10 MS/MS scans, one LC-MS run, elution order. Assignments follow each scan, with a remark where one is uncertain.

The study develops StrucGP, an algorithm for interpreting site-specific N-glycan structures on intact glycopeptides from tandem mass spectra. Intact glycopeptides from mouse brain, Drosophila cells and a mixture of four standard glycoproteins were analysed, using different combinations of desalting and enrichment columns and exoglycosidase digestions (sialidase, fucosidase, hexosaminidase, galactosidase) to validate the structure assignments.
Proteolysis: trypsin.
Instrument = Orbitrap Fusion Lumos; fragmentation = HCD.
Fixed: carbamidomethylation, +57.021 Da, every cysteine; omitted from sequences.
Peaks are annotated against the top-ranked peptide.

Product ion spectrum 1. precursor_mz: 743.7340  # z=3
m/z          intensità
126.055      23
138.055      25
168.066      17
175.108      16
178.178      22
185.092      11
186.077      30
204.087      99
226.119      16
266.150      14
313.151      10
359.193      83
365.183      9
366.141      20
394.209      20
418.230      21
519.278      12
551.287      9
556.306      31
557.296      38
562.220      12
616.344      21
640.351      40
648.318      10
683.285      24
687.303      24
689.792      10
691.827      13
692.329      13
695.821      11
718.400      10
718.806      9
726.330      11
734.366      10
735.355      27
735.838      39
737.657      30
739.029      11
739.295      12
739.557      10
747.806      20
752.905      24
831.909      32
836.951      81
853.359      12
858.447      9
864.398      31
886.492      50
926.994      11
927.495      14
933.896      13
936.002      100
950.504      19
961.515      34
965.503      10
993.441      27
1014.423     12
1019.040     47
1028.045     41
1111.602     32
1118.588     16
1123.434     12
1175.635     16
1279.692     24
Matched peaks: 175.108 [y2]; 185.092 [internal-PS]; 226.119 [internal-PQ]; 266.150 [internal-PPA]; 359.193 [y4]; 394.209 [internal-PPAQ]; 551.287 [internal-PAPTPS]; 556.306 [b11²⁺]; 557.296 [y6]; 640.351 [b13²⁺]; 718.400 [b7]; 752.905 [b15²⁺]; 836.951 [b17²⁺]; 886.492 [b9]; 926.994 [b19-H2O²⁺]; 927.495 [b19-NH3²⁺]; 936.002 [b19²⁺]; 950.504 [y10]; 1019.040 [b21-H2O²⁺]; 1028.045 [b21²⁺]; 1111.602 [b11]; 1118.588 [y12]; 1279.692 [b13]
Possible peptides:
- RPPPAQAPAPQPAPQPAPTPSVG | strong, 90%
Precursor error: +4.5 ppm
Source protein: Synapsin-2 (Syn2, Q64332)

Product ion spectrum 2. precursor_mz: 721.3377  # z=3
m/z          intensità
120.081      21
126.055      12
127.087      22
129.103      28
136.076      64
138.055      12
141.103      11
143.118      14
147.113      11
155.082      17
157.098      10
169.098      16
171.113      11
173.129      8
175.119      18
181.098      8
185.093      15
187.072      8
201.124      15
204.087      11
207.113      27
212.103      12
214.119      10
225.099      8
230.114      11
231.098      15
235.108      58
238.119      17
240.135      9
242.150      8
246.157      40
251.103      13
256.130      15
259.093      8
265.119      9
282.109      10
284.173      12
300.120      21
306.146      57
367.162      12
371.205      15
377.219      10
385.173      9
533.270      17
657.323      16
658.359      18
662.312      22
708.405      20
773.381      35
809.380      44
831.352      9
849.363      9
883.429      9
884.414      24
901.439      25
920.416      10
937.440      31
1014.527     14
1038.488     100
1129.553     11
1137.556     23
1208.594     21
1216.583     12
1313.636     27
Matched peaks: 127.087 [a2]; 129.103 [y1-H2O]; 136.076 [imm(Y)]; 147.113 [y1]; 155.082 [b2]; 238.119 [b3-H2O]; 256.130 [b3]; 282.109 [internal-PSD-H2O]; 284.173 [y2]; 300.120 [internal-PSD]; 367.162 [b4-H2O]; 371.205 [y3]; 385.173 [b4]; 657.323 [y12²⁺]; 658.359 [y6]; 773.381 [y7]; 831.352 [b8-H2O]; 849.363 [b8]; 883.429 [y8-H2O]; 884.414 [y8-NH3]; 901.439 [y8]; 1014.527 [y9]; 1129.553 [y10]; 1216.583 [y11]; 1313.636 [y12]
Possible peptides:
- GPTEVDYSPSDIQDSSLSHK | very strong, 99%
Precursor error: +4.7 ppm
Source protein: Microtubule-associated protein 1B (Map1b, P14873)

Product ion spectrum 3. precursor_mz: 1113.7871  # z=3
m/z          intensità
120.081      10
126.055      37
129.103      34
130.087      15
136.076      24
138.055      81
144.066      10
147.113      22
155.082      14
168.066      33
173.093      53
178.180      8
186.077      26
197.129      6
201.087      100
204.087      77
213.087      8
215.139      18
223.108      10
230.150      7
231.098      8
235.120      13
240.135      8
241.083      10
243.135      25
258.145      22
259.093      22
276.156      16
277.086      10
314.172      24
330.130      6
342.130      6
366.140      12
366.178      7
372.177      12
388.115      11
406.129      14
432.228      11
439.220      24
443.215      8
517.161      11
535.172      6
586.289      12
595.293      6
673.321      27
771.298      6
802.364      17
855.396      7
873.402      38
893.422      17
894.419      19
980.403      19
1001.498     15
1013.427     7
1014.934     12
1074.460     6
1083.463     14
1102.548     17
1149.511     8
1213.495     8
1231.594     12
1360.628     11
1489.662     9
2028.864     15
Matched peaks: 120.081 [imm(F)]; 129.103 [y1-H2O]; 130.087 [y1-NH3]; 136.076 [imm(Y)]; 147.113 [y1]; 173.093 [a2]; 201.087 [b2]; 258.145 [y2-H2O]; 276.156 [y2]; 314.172 [b3]; 366.178 [internal-EVH]; 372.177 [internal-ELE]; 388.115 [internal-EEM(ox)-H2O]; 406.129 [internal-EEM(ox)]; 439.220 [y3]; 443.215 [b4]; 535.172 [internal-EEM(ox)E]; 586.289 [y4]; 673.321 [y5]; 802.364 [y6]; 855.396 [y7-H2O]; 873.402 [y7]; 1001.498 [y8]; 1014.934 [y17-H3PO4²⁺]; 1083.463 [y18-H3PO4²⁺]; 1149.511 [b10-CH4SO]; 2028.864 [y17-H3PO4]
Possible peptides:
- AELEEM(ox)EEVHPSDEEEEET(ph)KAESFYQ(deam)K | moderate, 80%

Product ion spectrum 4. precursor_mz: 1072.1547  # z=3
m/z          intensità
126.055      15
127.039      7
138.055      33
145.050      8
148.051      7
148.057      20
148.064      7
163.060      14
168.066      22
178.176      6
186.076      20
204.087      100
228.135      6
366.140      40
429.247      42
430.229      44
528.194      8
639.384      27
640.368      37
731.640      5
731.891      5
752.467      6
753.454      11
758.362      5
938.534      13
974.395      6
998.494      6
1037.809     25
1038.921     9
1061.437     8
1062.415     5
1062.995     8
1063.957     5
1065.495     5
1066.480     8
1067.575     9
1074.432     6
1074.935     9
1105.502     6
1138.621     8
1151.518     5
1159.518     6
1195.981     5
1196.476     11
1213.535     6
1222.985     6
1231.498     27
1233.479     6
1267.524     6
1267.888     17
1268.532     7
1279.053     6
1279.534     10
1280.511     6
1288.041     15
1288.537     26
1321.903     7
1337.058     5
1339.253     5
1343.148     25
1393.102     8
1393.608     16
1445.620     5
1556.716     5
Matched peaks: none made
Possible peptides: no peptide assigned

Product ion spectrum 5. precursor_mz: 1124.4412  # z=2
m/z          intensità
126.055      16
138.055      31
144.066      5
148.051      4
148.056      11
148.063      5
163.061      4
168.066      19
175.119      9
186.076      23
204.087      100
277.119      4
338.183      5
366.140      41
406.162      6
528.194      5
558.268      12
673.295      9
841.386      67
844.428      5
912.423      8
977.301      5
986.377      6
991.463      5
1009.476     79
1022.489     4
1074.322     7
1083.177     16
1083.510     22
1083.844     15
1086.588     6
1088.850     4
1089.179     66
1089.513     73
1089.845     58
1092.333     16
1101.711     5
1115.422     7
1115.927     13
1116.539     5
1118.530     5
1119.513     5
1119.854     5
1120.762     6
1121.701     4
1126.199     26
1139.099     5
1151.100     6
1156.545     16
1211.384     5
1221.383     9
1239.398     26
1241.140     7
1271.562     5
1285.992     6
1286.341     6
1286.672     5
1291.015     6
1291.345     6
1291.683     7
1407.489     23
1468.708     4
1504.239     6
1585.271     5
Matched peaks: 175.119 [y1]; 277.119 [b2]; 338.183 [y2]; 406.162 [b3]; 558.268 [y4]; 673.295 [y5]; 841.386 [y7]; 912.423 [y8]; 977.301 [b8]; 986.377 [y17²⁺]; 991.463 [y9-H2O]; 1009.476 [y9]; 1074.322 [b9-H2O]; 1092.333 [b9]; 1115.422 [precursor-H2O²⁺]; 1115.927 [precursor-NH3²⁺]; 1156.545 [y10]; 1221.383 [b10-H2O]; 1239.398 [b10]; 1271.562 [y11]; 1407.489 [b12]
Possible peptides:
- FEEEDDD(-h2o)DDFPAPADGYYR | very weak, 20%
- FEEED(-h2o)DDDDFPAPADGYYR | very weak, 20%
- FEEEDD(-h2o)DDDFPAPADGYYR | very weak, 20%
- FEEEDDDD(-h2o)DFPAPADGYYR | very weak, 20%

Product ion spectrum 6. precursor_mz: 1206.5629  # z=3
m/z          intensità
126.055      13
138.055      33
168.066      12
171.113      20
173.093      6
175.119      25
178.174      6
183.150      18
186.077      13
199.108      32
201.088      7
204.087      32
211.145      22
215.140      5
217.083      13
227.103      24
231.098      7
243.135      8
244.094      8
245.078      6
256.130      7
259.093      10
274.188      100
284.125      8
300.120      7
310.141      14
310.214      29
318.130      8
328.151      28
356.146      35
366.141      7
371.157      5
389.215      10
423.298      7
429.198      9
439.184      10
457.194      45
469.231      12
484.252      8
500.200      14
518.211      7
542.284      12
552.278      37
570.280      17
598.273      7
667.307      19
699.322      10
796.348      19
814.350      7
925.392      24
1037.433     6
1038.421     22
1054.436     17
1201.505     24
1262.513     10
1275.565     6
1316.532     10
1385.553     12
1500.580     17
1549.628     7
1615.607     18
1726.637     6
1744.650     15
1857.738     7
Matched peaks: 173.093 [a2]; 201.088 [b2]; 284.125 [b3-H2O]; 500.200 [b5-H2O]; 518.211 [b5]; 1038.421 [y9]; 1262.513 [y11]; 1549.628 [y14]
Possible peptides:
- EATDTPIVIQPASATETTQLTADSHPSYHTDGFN(deam) as its M+1 isotope | weak, 45%
- EATDTPIVIQPASATETTQ(deam)LTADSHPSYHTDGFN(deam) | very weak, 10%

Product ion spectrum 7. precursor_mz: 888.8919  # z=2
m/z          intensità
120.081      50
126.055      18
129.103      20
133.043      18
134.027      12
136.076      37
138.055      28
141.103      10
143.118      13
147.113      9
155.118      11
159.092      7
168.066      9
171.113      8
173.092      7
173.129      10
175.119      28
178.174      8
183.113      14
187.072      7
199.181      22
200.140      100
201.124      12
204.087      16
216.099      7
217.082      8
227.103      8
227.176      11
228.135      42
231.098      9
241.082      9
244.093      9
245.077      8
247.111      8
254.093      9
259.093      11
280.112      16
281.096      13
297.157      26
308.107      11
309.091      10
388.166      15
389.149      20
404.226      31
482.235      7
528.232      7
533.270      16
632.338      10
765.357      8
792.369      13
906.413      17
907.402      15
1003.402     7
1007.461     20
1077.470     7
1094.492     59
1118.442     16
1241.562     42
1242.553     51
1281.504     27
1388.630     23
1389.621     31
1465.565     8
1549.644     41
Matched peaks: none made
Possible peptides: no confident match

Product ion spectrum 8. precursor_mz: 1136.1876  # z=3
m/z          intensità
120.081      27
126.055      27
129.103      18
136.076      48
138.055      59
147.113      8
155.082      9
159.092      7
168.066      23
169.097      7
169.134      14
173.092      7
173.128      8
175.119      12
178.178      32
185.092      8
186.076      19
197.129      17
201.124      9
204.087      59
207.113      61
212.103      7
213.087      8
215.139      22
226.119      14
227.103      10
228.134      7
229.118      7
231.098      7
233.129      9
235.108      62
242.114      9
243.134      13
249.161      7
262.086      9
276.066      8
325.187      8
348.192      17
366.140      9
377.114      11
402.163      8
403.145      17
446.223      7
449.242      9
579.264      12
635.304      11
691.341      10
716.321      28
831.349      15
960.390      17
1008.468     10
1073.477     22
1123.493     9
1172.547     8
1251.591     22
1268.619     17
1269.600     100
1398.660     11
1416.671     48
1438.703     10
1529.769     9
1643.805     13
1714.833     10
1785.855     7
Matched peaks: 120.081 [imm(F)]; 129.103 [y1-H2O]; 136.076 [imm(Y)]; 147.113 [y1]; 155.082 [internal-AT-H2O]; 169.134 [internal-PV-CO]; 173.092 [internal-AT]; 197.129 [internal-PV]; 207.113 [a2]; 215.139 [internal-IT]; 228.134 [internal-NI]; 231.098 [y4-NH3²⁺]; 235.108 [b2]; 243.134 [internal-LE]; 262.086 [internal-TC]; 276.066 [internal-CD]; 348.192 [b3]; 377.114 [internal-TCD]; 449.242 [b4]; 579.264 [y5]; 635.304 [y11²⁺]; 691.341 [internal-PVLEDH]; 716.321 [y6]; 831.349 [y7]; 960.390 [y8]; 1073.477 [y9]; 1172.547 [y10]; 1251.591 [y11-H2O]; 1269.600 [y11]; 1398.660 [y12-H2O]; 1416.671 [y12]; 1643.805 [y14]; 1714.833 [y15]; 1785.855 [y16]
Possible peptides:
- AYITCDSFSSATESTAANIFPVLEDHTSEN(deam)K | strong, 95%
Precursor error: +6.3 ppm
Source protein: Reticulon-4 (Rtn4, Q99P72)

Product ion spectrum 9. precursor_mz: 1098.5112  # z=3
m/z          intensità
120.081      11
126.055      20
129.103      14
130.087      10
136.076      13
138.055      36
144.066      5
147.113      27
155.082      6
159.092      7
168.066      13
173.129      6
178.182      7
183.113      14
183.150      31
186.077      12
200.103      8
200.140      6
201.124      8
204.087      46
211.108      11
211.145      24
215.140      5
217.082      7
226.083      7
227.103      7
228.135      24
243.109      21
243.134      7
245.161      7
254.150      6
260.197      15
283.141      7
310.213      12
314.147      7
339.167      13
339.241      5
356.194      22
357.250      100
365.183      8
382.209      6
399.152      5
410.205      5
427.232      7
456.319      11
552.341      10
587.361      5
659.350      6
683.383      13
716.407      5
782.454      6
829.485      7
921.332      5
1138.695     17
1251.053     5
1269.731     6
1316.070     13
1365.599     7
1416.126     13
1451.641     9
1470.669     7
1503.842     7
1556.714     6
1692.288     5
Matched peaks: 120.081 [imm(F)]; 129.103 [y1-H2O]; 130.087 [y1-NH3]; 136.076 [imm(Y)]; 147.113 [y1]; 260.197 [y2]; 310.213 [internal-PIV]; 339.241 [y3-H2O]; 357.250 [y3]; 456.319 [y4]; 552.341 [internal-PIVLE]; 587.361 [y5]; 683.383 [internal-PIVLEM]; 716.407 [y6]; 829.485 [y7]; 1138.695 [y10]; 1269.731 [y11]; 1503.842 [y13]
Possible peptides:
- GLFYGQCSEICGS(ph)NHSFMPIVLEMVPLK | very weak, 35%
- GLFYGQCS(ph)EICGSNHSFMPIVLEMVPLK | very weak, 30%
- GLFY(ph)GQCSEICGSNHSFMPIVLEMVPLK | very weak, 20%
- GLFYGQCSEICGSNHS(ph)FMPIVLEMVPLK | very weak, 5%

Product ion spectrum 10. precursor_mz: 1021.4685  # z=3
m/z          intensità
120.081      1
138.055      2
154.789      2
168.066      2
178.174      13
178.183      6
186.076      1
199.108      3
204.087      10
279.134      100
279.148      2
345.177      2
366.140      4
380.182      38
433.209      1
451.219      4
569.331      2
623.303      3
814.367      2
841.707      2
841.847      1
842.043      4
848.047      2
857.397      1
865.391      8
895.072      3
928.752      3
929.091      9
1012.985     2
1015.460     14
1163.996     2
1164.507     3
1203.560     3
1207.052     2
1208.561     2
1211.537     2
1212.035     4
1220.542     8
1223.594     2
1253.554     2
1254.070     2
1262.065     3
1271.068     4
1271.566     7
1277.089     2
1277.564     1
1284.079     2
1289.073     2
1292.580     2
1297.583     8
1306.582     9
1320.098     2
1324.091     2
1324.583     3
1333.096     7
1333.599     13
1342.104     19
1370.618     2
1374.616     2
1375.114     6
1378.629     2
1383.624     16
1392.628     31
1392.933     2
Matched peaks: 199.108 [internal-TP]; 279.134 [y2]; 345.177 [internal-TAAT]; 380.182 [y3]; 433.209 [y4-H2O]; 451.219 [y4]; 623.303 [y6]; 1015.460 [precursor-H2O³⁺]; 1163.996 [b22²⁺]; 1164.507 [b22²⁺ isotope]; 1211.537 [b23-H2O²⁺]; 1212.035 [b23-NH3²⁺]; 1220.542 [b23²⁺]; 1262.065 [b24-H2O²⁺]; 1271.068 [b24²⁺]; 1271.566 [b24²⁺ isotope]; 1297.583 [b25-H2O²⁺]; 1306.582 [b25²⁺]; 1333.096 [b26-H2O²⁺]; 1333.599 [b26-NH3²⁺]; 1342.104 [b26²⁺]; 1383.624 [b27-H2O²⁺]; 1392.628 [b27²⁺]
Possible peptides:
- METYCNSGSTDTSSVINAVTHALTAATPY | weak, 60%